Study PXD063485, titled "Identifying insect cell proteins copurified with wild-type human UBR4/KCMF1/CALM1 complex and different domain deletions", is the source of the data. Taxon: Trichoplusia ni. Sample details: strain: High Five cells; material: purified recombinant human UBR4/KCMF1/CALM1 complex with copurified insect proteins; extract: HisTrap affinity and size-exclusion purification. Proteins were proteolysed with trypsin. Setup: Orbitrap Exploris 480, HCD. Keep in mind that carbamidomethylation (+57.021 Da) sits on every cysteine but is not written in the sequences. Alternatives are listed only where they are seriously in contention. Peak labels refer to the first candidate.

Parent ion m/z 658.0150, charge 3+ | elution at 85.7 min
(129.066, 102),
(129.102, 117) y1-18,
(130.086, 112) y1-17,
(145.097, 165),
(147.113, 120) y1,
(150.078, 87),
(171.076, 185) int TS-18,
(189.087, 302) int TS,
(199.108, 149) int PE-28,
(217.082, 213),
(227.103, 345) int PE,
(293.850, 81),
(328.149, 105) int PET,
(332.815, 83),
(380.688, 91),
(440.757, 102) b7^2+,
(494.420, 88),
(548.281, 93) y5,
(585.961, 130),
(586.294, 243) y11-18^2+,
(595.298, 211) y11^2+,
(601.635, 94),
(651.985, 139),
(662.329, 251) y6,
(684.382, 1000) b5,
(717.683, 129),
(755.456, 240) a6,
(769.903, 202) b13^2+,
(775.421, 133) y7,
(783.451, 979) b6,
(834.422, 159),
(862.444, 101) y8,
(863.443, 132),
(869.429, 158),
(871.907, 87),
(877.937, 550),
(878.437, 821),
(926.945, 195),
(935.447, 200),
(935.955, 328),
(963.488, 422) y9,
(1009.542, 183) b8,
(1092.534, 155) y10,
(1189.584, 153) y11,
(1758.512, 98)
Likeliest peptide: WRVLEVPETSLNNGVMK
Posterior probability: 99%
Modifications: none
Calculated mass: 1971.0248 Da
Error: -0.8 ppm
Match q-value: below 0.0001
Protein: KAT8 regulatory NSL complex subunit 1 (LOC113505753, A0A7E5WU47)
Position in protein: 579-595
Protein's organism: Trichoplusia ni
Residues whose order the peaks leave open: W1-E5, G14-M16